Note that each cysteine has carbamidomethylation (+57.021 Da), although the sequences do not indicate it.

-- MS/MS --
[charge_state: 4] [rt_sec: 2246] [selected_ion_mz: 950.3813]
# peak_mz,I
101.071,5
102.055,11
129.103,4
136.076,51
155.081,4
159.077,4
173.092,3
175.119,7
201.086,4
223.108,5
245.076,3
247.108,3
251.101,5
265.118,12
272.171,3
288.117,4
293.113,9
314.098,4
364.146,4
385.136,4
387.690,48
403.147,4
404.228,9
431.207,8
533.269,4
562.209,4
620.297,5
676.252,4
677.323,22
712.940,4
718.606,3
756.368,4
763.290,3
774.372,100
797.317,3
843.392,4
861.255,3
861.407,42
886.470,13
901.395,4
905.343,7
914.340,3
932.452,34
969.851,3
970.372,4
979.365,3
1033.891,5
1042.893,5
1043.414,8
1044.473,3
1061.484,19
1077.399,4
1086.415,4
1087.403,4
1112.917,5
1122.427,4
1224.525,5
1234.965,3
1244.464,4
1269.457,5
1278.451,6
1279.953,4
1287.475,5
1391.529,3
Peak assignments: 175.119 -> y1 +R | 404.228 -> y3 +TQ | 533.269 -> y4 +E | 620.297 -> y5 +S | 677.323 -> y6 +G | 774.372 -> y7 +P | 387.690 -> y7^2 | 861.407 -> y8 +S | 431.207 -> y8^2 | 932.452 -> y9 +A | 1061.484 -> y10 +E | 1391.529 -> y25^2 | 293.113 -> b2 +EY | 763.290 -> b13^2 | 979.365 -> b17^2 | 1122.427 -> b20^2 +QSA | 1244.464 -> b22^2 +ED | 756.368 -> y7-H2O | 843.392 -> y8-H2O | 1044.473 -> y10-NH3 | 970.372 -> b17-H2O^2 | 102.055 -> a1 | 265.118 -> a2 | 155.081 -> PG internal | 159.077 -> SA internal | 173.092 -> AE-CO internal | 201.086 -> AE internal | 223.108 -> SY-CO internal | 245.076 -> ED internal | 251.101 -> SY internal | 288.117 -> SAE internal | 403.147 -> GSQ[Deamidated]E internal | 101.071 -> Q immonium | 136.076 -> Y immonium
Rank 1: EYGSQ[Deamidated]EGKHDYDDSSEEQSAEDSYEASPGSETQR
Chance of being right: 45%
Other possibilities: EYGSQEGKHDYDDSSEEQSAEDSYEASPGSETQR with an M+1 precursor [25%]; EYGSQEGKHDYDDSSEEQ[Deamidated]SAEDSYEASPGSETQR [5%]; another sequence or form [25%]

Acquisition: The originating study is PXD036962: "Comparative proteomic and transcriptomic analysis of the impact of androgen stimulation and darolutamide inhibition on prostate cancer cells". The sample analysed here came from Homo sapiens. The sample: strain: VCaP; material: prostate cancer cell line. The sample was digested using trypsin. The measurements used Q Exactive Plus as the mass spectrometer and HCD for fragmentation.